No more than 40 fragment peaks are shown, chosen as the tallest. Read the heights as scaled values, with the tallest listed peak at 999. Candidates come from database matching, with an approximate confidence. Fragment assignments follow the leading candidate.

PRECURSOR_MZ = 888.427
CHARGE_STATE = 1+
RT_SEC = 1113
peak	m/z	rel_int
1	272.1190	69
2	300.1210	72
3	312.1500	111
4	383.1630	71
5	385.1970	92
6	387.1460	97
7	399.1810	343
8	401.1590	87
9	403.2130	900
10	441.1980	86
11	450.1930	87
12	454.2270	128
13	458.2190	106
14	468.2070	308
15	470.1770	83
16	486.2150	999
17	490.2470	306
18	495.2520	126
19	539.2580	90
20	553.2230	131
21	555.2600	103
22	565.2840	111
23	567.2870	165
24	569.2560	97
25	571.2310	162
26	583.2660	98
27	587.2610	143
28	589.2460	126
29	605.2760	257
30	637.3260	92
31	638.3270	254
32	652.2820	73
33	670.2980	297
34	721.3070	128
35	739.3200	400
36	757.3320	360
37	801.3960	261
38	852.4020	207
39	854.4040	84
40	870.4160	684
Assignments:
403.2130,y4
490.2470,y5
605.2760,y6
801.3960,y8
399.1810,b4
486.2150,b5
583.2660,b6
670.2980,b7
757.3320,b8
385.1970,y4-H2O
587.2610,y6-H2O
468.2070,b5-H2O
652.2820,b7-H2O
739.3200,b8-H2O
458.2190,a5
870.4160,prec-H2O
272.1190,SPS internal
300.1210,DSP internal
312.1500,PVD internal
387.1460,DSPS internal
Peptide: SPVDSPSSL [99%]
PTMs: none; Formula: C37H61N9O16; Calculated monoisotopic mass: 887.4236 Da; Explained intensity: 71%; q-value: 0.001; Observed mass: 887.420 Da; Order not shown by the fragments: P2-V3

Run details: The sample material stems from Homo sapiens. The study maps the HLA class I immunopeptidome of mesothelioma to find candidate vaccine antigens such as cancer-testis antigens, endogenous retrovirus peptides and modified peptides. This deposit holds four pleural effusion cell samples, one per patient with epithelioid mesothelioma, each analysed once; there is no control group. Experimental condition: material: pleural effusion cells; clinical group: epithelioid malignant pleural mesothelioma; extract: HLA class I peptides (W6/32 immunoprecipitation). The peptides were not produced by a protease digestion step. The instrument was Bruker Daltonics timsTOF series.